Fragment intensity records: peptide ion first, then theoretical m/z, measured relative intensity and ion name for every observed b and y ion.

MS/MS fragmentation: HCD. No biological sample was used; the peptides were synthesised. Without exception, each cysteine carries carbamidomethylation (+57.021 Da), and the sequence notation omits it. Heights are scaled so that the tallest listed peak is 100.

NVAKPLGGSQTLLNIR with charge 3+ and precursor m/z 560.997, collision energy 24
1268.7321 [2] <y_12>
1058.5953 [1] <y_10>
1053.5687 [3] <b_11>
952.5211 [4] <b_10>
857.5203 [5] <y_7>
824.4625 [7] <b_9>
783.9699 [3] <y_15++>
737.4304 [4] <b_8>
734.4357 [100] <y_14++>
729.4617 [43] <y_6>
698.9172 [7] <y_13++>
697.3936 [1] <b_14++>
680.4090 [2] <b_7>
640.3721 [2] <b_13++>
634.8697 [19] <y_12++>
628.4141 [34] <y_5>
623.3875 [2] <b_6>
583.8300 [4] <b_12++>
527.2880 [21] <b_11++>
515.3300 [57] <y_4>
476.7642 [7] <b_10++>
472.7798 [2] <y_8++>
429.2638 [4] <y_7++>
413.2507 [2] <b_4>
412.7349 [3] <b_9++>
402.2459 [19] <y_3>
365.2345 [5] <y_6++>
314.7107 [4] <y_5++>
288.2030 [4] <y_2>
285.1557 [6] <b_3>
214.1186 [37] <b_2>
175.1190 [3] <y_1>

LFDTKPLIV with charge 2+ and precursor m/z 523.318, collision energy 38
932.5452 [8] <y_8>
815.4662 [36] <b_7>
785.4767 [37] <y_7>
702.3821 [22] <b_6>
670.4498 [23] <y_6>
569.4021 [12] <y_5>
477.2344 [14] <b_4>
441.3072 [100] <y_4>
376.1867 [21] <b_3>
261.1598 [45] <b_2>
231.1703 [44] <y_2>
118.0863 [61] <y_1>

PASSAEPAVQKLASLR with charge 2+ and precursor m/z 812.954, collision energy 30
1527.8489 [3] <y_15>
1456.8118 [6] <y_14>
1369.7798 [5] <y_13>
1282.7478 [9] <y_12>
1211.7107 [21] <y_11>
1082.6681 [100] <y_10>
985.6153 [4] <y_9>
914.5782 [5] <y_8>
815.5098 [13] <y_7>
810.3992 [3] <b_9>
764.4281 [10] <y_15++>
728.9095 [21] <y_14++>
687.4512 [4] <y_6>
685.3936 [5] <y_13++>
641.8775 [3] <y_12++>
606.3589 [4] <y_11++>
559.3562 [5] <y_5>
543.2409 [31] <b_6>
541.8376 [14] <y_10++>
446.2722 [5] <y_4>
414.1983 [9] <b_5>
375.2350 [4] <y_3>
343.1612 [6] <b_4>
256.1292 [12] <b_3>
175.1190 [4] <y_1>
169.0972 [10] <b_2>

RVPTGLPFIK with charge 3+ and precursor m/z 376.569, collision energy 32
674.4236 [5] <y_6>
624.3828 [8] <b_6>
617.4021 [1] <y_5>
511.2987 [100] <b_5>
504.3181 [59] <y_4>
454.2773 [4] <b_4>
407.2653 [18] <y_3>
260.1969 [29] <y_2>
256.1768 [35] <b_2>
252.6627 [25] <y_4++>
147.1128 [19] <y_1>